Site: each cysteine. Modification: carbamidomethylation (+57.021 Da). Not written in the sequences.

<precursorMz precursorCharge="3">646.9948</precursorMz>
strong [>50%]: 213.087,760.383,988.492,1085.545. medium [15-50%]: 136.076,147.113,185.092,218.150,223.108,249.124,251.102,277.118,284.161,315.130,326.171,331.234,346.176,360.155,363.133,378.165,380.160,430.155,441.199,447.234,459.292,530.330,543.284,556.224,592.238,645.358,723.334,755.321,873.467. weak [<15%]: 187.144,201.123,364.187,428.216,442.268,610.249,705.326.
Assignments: y1 147.11, y2 218.15, y3 331.23, y4 459.29, y5 530.33, y6 645.36, y7 760.38, y8 873.47, y9 988.49, y10 1085.55, b2 277.12, b3 378.17, y2-NH3 201.12, y4-NH3 442.27, b3-H2O 360.16, b6-H2O 723.33, a2 249.12, internal-PD-CO 185.09, internal-PD 213.09, internal-SY-CO 223.11, internal-SY 251.10, internal-DAQ 315.13, internal-LPD 326.17, internal-LSY-H2O 346.18, internal-LSY 364.19, internal-DAQL 428.22, internal-DDAQ 430.16, internal-PDLD 441.20, internal-PDLDD 556.22, imm. Y 136.08
Best match: FETLSYLPDLDDAQLAK
Assignment confidence: 0.99
Precursor mass error: +0.2 ppm
Share of listed intensity explained: 83%
Backbone bonds with an ion: 12 of 16
Order taken from the database: F1-E2, L4-L7

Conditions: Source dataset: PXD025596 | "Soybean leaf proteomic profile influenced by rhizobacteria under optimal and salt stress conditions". The sample was sourced from Glycine max. Soybean seeds were inoculated with the rhizobacteria Rhizobium sp. SL42, Hydrogenophaga sp. SL48, or both, with or without Bradyrhizobium japonicum, and grown under optimal or 150 mM NaCl conditions. Leaf proteomes were compared between inoculated and control plants to study growth promotion and salt stress responses. Conditions of this sample: material: leaf; setting: growth chamber, vermiculite; time: 28 days after planting. Digest: trypsin. Spectra from Q Exactive HF.